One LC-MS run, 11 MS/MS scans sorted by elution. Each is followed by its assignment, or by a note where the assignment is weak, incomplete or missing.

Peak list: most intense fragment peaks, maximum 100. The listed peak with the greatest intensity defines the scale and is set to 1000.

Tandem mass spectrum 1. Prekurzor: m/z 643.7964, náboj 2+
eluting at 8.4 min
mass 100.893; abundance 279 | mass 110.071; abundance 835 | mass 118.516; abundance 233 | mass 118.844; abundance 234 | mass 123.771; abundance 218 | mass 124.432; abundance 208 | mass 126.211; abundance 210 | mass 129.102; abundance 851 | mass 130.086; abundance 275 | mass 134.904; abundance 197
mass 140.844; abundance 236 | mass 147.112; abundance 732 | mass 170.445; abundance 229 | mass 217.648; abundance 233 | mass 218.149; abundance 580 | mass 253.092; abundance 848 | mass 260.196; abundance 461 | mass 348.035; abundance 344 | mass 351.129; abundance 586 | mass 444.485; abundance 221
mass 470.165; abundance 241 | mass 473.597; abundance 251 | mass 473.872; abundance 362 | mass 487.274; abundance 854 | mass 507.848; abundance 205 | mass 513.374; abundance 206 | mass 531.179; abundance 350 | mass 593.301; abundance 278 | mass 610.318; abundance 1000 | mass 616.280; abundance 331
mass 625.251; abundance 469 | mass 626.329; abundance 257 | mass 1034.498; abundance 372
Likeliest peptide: HDTKLDDEDAK, favoured
Peak annotations: 110.071 = H immonium, 129.102 = y1-H2O, 130.086 = y1-NH3, 147.112 = y1, 218.149 = y2, 253.092 = b2, 1034.498 = y9

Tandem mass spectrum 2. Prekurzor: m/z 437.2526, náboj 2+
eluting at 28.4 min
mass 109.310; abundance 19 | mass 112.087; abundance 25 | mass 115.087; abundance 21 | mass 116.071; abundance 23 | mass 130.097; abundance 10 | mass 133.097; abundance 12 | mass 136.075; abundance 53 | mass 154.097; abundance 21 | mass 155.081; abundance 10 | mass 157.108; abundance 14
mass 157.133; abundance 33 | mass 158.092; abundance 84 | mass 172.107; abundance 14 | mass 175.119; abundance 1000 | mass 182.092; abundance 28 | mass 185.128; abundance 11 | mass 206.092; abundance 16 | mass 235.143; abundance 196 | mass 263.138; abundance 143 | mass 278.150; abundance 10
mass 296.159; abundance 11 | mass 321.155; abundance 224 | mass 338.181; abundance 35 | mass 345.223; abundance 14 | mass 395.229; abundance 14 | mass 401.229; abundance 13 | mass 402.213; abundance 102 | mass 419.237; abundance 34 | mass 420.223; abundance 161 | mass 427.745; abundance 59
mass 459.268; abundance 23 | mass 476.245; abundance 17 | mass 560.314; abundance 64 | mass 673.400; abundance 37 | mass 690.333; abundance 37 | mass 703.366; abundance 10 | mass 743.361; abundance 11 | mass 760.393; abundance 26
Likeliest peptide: unassigned

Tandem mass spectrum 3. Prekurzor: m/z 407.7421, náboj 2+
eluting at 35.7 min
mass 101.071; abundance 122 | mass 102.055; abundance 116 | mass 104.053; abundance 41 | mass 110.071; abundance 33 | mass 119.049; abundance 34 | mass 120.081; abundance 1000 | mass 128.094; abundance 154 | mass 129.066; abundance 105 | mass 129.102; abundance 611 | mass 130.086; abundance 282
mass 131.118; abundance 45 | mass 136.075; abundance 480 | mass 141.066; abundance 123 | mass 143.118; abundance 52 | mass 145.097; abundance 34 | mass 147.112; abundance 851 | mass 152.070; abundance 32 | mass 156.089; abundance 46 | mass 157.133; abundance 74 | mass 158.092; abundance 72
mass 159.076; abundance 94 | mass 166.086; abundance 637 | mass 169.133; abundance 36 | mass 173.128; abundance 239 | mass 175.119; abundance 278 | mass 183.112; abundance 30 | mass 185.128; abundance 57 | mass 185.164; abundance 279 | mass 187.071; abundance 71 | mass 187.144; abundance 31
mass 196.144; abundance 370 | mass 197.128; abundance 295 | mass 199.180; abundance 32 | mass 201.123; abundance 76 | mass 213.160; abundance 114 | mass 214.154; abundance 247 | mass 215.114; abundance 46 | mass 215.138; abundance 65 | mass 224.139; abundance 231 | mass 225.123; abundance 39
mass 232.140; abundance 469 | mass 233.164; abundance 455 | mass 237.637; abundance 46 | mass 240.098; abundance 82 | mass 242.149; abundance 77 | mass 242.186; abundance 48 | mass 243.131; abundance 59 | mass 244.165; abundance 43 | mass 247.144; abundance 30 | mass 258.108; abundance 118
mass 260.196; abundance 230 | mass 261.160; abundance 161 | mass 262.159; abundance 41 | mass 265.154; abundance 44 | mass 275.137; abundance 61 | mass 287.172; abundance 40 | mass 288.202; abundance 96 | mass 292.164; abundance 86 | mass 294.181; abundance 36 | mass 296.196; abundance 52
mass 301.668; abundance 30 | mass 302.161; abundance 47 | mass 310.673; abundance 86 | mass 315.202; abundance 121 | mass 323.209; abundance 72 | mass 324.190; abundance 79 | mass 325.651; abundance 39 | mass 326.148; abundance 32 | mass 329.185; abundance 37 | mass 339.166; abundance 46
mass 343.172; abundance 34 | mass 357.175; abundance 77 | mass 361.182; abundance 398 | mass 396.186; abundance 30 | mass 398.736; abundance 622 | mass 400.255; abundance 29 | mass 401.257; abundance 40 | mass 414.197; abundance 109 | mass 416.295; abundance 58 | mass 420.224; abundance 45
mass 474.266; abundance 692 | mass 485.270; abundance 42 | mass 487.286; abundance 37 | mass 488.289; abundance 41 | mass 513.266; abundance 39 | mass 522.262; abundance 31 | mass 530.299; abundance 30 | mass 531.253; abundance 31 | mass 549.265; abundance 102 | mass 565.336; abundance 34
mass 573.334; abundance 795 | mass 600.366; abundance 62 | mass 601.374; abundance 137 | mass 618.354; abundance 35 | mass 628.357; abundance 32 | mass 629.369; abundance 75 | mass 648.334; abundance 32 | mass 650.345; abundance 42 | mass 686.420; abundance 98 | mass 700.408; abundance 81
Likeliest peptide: QLVLEGR, secure
Intensity explained: 32%; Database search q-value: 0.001
Peak annotations: 101.071 = a1, 102.055 = E immonium, 158.092 = y1-NH3, 175.119 = y1, 214.154 = a2, 215.114 = y2-NH3, 224.139 = b2-H2O, 225.123 = b2-NH3, 232.140 = y2, 237.637 = y4 2+, 242.149 = b2, 287.172 = y5 2+, 323.209 = b3-H2O, 324.190 = b3-NH3, 343.172 = y3-H2O, 361.182 = y3, 398.736 = precursor-H2O 2+, 474.266 = y4, 565.336 = b5-H2O, 573.334 = y5, 686.420 = y6

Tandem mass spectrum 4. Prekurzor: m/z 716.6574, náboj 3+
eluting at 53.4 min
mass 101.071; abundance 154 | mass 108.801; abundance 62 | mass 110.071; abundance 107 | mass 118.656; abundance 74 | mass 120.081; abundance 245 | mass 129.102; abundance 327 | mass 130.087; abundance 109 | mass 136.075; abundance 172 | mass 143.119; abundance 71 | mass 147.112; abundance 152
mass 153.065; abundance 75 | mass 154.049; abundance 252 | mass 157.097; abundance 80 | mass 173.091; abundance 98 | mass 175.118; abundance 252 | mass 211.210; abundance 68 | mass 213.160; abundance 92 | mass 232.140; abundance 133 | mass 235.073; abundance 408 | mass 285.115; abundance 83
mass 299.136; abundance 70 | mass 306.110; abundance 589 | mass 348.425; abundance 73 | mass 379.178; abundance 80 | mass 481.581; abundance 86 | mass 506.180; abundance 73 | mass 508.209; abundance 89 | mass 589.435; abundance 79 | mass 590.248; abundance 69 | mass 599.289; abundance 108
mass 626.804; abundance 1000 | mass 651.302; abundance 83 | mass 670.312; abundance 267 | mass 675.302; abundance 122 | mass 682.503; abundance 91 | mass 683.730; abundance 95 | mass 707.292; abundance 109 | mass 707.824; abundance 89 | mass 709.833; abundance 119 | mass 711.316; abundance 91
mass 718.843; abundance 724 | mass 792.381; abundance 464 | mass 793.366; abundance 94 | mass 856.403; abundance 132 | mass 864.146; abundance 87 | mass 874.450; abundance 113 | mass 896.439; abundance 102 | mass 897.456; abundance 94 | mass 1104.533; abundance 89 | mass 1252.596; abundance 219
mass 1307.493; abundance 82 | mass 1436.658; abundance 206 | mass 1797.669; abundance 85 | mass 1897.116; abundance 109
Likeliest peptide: SM(ox)AMGAFPSPGSDGHANTAAVR, probable
Intensity explained: 54%; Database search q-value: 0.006
Peak annotations: 110.071 = H immonium, 120.081 = F immonium, 173.091 = internal TA, 175.118 = y1, 235.073 = b2, 306.110 = b3, 626.804 = y13 2+, 670.312 = y14 2+, 709.833 = y15-H2O 2+, 718.843 = y15 2+, 792.381 = y16 2+, 856.403 = y18 2+, 1252.596 = y13, 1436.658 = y15

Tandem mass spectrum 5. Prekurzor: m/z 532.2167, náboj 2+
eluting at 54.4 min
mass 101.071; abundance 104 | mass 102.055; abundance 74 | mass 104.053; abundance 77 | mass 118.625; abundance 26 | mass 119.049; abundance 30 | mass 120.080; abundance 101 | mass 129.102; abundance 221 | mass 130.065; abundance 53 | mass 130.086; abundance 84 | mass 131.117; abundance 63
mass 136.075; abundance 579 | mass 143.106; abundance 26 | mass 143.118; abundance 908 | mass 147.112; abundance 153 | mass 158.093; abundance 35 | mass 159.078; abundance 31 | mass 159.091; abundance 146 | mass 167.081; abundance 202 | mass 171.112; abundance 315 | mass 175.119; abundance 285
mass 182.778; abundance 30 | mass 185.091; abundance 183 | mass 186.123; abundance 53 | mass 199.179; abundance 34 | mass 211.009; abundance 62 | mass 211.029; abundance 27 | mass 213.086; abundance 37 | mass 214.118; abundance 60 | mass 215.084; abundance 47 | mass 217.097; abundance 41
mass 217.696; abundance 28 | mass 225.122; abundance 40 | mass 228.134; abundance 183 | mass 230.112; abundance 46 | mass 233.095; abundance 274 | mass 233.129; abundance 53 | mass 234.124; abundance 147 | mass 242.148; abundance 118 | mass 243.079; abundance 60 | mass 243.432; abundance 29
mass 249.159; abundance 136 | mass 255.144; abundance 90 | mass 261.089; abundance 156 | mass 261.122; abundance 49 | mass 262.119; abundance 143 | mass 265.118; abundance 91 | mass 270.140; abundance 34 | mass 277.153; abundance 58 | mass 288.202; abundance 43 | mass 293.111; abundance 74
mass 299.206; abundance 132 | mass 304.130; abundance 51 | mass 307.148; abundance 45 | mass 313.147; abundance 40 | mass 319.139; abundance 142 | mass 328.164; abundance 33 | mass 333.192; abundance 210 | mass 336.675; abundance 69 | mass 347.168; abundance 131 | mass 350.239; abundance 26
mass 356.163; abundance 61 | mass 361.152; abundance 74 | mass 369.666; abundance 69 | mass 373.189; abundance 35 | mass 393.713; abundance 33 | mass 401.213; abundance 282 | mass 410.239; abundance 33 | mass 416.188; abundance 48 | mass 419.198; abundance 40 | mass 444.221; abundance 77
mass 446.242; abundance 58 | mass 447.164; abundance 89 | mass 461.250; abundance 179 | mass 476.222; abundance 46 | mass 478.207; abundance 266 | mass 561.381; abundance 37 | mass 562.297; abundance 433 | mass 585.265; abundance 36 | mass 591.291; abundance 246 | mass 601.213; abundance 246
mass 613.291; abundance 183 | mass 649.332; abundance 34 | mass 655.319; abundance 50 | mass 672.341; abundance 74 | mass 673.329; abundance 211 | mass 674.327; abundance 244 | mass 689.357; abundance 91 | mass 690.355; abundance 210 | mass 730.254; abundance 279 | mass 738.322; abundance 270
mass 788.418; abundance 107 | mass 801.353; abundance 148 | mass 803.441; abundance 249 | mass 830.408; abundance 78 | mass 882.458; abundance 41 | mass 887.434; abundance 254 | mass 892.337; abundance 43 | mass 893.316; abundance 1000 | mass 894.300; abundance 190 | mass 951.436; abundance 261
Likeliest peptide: no peptide assigned
Several fragments fit a peptide of similar m/z: IGGVM(ox)IMGDR, 2+, precursor 532.77. Ions: 171.112 = b2, 175.119 = y1, 228.134 = b3, 347.168 = y3, 478.207 = y4, 591.291 = y5, 738.322 = y6, 951.436 = y9

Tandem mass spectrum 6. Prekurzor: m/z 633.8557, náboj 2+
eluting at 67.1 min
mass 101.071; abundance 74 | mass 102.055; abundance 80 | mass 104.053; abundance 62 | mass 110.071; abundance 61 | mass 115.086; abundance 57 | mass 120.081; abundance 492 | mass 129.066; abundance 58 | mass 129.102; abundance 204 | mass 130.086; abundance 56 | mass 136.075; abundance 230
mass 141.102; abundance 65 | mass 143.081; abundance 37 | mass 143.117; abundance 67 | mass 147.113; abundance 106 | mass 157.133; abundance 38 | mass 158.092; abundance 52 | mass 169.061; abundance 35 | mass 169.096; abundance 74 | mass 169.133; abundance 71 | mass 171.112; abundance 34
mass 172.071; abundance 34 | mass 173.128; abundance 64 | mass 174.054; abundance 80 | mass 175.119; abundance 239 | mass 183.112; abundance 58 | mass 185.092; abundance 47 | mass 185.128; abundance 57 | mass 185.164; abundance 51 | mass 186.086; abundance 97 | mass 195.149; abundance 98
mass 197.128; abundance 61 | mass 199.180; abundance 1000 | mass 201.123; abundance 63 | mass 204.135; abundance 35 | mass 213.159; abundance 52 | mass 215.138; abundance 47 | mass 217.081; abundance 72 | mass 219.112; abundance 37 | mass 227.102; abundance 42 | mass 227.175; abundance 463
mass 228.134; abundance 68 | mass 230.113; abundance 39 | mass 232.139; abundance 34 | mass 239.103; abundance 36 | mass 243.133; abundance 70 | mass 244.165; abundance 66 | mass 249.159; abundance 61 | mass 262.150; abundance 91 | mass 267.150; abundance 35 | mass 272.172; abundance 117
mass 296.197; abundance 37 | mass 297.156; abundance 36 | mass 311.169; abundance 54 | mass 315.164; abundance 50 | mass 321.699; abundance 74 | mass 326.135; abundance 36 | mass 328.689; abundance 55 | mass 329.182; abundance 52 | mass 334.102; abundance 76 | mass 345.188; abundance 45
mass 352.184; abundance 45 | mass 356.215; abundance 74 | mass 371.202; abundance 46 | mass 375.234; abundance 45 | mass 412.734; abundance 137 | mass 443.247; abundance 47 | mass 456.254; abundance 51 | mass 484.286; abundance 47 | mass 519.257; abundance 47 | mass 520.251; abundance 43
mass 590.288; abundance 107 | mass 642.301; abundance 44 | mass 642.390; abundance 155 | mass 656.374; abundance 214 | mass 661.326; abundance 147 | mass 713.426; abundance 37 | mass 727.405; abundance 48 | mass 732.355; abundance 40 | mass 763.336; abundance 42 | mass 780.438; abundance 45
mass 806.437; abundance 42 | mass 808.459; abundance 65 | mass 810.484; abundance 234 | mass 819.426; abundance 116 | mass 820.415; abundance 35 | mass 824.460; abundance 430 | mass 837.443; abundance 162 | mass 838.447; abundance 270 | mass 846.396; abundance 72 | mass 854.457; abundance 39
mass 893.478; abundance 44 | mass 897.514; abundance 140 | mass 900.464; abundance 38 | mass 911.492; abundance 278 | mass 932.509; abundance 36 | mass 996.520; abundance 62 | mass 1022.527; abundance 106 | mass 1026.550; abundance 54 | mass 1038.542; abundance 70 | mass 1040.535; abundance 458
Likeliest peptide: unidentified

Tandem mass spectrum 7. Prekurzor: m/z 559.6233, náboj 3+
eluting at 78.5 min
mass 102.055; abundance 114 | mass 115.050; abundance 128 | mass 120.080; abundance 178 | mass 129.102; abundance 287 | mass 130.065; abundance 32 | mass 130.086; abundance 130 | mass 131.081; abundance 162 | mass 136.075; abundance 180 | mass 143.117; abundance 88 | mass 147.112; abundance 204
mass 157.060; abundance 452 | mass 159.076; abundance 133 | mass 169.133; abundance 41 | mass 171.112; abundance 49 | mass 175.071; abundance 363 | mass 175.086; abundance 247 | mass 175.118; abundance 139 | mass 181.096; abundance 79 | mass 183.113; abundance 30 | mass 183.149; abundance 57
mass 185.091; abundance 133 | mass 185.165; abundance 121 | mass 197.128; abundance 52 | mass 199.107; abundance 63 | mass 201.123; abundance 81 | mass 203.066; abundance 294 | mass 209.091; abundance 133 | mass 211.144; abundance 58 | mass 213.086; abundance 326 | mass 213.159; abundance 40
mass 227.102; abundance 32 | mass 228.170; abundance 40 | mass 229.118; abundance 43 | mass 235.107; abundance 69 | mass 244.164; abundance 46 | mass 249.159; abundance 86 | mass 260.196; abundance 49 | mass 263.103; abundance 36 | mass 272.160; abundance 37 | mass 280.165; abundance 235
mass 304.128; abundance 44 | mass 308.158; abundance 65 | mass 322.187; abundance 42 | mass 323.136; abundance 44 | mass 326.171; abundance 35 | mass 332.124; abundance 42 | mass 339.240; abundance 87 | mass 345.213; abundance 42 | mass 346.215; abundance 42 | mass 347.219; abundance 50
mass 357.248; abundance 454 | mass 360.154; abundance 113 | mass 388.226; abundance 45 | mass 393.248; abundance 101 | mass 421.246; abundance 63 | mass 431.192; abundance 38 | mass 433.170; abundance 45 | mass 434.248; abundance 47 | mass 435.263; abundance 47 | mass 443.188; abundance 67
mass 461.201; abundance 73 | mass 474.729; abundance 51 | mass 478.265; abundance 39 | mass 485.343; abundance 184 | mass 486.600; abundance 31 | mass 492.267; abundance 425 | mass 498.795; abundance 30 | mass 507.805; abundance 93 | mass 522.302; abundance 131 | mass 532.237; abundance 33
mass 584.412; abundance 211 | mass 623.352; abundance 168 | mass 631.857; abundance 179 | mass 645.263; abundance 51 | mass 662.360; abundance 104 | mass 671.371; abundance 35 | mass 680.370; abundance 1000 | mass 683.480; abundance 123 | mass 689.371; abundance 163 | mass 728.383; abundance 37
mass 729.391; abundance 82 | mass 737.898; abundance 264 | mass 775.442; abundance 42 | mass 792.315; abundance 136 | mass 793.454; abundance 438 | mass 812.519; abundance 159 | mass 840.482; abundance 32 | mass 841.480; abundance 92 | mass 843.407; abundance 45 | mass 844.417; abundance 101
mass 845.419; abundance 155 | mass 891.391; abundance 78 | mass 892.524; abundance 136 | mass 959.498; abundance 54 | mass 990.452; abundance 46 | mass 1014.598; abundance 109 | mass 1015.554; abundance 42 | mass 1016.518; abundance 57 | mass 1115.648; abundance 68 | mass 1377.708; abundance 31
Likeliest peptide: no peptide assigned

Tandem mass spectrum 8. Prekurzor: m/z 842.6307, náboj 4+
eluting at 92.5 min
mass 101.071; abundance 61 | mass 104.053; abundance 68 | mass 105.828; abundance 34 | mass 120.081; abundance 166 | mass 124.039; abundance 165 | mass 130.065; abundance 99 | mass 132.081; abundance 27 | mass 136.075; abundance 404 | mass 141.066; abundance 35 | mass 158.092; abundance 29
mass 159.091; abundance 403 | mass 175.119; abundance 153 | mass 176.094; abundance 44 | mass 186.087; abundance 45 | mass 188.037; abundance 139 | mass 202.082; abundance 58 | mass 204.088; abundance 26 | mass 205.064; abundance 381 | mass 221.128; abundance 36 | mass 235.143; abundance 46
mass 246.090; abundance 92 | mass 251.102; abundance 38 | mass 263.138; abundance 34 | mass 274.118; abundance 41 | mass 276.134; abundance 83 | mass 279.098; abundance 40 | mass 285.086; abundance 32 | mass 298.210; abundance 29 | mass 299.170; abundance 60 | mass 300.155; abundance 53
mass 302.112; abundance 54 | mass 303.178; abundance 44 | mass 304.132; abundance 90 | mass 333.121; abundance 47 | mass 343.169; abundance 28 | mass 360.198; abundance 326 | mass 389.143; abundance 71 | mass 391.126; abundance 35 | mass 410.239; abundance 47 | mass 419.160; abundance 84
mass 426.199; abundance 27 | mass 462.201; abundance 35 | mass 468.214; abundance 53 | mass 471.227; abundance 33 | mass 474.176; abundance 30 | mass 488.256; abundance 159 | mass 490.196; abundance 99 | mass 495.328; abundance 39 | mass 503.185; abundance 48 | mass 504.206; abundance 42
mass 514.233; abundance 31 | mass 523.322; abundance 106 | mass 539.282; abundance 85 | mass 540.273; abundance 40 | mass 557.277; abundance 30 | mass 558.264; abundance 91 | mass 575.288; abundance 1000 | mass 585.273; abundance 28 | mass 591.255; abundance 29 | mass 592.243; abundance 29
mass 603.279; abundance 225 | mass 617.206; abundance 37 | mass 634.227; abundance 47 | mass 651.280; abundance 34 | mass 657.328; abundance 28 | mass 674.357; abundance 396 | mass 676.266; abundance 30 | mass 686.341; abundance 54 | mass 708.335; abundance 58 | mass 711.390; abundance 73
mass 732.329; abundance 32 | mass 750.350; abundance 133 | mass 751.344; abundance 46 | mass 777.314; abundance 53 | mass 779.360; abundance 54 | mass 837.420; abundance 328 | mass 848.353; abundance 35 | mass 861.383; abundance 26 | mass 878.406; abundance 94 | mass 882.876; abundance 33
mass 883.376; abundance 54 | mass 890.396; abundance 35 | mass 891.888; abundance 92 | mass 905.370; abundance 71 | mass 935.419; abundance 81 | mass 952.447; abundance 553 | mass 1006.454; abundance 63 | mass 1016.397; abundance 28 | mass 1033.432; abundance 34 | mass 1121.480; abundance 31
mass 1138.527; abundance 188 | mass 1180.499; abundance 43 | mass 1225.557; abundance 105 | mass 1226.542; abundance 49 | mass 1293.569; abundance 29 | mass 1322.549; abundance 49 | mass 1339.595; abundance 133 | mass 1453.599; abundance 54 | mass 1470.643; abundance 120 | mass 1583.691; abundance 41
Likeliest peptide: unknown

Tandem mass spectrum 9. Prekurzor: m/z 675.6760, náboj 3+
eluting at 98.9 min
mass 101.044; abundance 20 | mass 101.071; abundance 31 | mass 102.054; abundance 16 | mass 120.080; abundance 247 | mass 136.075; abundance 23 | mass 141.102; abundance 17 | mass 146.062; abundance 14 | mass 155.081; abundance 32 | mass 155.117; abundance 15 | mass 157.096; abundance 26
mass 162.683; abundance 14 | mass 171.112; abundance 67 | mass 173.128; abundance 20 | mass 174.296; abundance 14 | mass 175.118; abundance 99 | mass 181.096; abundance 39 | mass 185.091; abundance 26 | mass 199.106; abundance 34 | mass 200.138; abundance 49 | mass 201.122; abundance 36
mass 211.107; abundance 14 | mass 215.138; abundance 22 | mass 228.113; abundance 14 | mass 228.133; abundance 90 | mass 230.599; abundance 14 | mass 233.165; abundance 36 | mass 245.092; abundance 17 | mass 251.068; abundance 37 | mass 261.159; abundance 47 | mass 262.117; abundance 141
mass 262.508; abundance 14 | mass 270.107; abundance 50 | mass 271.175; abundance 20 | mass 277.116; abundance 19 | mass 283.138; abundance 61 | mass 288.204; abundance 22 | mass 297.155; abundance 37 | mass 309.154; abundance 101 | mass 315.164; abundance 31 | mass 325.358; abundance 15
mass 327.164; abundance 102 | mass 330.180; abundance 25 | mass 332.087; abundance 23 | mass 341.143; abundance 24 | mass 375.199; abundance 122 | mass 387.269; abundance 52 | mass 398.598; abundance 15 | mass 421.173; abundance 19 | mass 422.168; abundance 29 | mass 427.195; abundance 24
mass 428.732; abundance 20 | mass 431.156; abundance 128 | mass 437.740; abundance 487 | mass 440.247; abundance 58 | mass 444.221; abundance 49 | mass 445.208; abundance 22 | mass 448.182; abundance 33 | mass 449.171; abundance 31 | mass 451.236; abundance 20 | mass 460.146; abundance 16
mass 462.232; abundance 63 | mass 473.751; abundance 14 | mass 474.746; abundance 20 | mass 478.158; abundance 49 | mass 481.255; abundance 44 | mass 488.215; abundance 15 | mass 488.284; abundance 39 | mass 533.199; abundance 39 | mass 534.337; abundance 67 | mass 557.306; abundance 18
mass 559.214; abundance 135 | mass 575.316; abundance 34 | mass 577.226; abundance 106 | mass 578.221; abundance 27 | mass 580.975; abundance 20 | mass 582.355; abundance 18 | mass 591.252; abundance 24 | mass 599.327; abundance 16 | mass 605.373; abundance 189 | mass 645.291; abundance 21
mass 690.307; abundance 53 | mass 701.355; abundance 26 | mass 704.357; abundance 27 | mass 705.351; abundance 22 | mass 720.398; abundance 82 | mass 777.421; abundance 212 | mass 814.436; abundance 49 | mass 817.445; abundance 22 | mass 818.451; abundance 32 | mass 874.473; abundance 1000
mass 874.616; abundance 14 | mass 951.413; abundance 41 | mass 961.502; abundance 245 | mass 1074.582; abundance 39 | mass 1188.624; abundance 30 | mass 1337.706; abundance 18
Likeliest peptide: none found

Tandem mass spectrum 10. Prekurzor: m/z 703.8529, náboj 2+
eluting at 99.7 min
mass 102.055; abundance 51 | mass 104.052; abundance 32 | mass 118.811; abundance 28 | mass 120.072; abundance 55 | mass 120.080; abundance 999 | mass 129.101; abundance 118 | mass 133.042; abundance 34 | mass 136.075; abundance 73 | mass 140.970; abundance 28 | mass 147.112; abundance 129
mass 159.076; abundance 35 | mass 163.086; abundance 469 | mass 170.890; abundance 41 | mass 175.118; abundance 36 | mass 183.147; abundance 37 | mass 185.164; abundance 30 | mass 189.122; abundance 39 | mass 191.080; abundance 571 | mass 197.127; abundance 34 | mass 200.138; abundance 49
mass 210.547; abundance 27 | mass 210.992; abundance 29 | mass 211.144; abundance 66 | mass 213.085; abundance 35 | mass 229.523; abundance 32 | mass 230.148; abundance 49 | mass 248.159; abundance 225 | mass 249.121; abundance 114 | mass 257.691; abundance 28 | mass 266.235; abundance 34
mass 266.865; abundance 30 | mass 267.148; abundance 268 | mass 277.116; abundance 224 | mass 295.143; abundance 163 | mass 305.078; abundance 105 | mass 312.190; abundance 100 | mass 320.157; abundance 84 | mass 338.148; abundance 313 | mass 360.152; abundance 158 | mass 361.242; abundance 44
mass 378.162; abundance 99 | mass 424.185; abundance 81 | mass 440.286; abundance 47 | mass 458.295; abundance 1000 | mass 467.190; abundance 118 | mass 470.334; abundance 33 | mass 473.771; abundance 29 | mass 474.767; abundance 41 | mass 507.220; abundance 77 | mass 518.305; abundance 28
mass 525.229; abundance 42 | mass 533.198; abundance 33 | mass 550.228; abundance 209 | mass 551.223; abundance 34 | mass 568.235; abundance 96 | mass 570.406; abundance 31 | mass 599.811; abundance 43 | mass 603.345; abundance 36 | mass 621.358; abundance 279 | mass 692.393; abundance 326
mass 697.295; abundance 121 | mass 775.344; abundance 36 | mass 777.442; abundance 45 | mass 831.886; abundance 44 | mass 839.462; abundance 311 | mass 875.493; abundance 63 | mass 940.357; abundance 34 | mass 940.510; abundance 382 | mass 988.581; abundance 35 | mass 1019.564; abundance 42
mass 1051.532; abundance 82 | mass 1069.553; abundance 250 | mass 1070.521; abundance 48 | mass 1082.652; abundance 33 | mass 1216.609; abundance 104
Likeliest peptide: no peptide assigned

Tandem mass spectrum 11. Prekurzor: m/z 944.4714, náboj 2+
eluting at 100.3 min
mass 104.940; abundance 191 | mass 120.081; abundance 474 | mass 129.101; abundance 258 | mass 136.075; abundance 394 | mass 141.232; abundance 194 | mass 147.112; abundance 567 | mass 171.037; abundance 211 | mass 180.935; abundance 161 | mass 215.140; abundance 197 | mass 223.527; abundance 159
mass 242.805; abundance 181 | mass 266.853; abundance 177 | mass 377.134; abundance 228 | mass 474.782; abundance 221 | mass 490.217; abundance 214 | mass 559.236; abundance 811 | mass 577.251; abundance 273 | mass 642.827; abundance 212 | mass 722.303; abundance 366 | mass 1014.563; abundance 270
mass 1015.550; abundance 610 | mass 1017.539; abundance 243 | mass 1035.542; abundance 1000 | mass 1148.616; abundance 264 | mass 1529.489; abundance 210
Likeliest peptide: unassigned

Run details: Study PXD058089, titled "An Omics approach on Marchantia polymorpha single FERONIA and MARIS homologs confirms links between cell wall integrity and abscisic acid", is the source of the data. In terms of species, the sample is from Marchantia polymorpha. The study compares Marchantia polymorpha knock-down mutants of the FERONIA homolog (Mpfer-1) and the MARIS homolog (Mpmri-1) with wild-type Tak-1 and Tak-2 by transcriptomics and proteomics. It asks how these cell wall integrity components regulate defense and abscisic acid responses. Sample conditions: run type: fraction series; material: thallus with rhizoids; pooled conditions: Tak-1, Tak-2, Mpfer-1, Mpmri-1; extract: strong cation exchange fractionation; fraction: SCX fraction 7. The proteins underwent trypsin digestion. Note that the data were acquired on Q Exactive Plus with HCD fragmentation.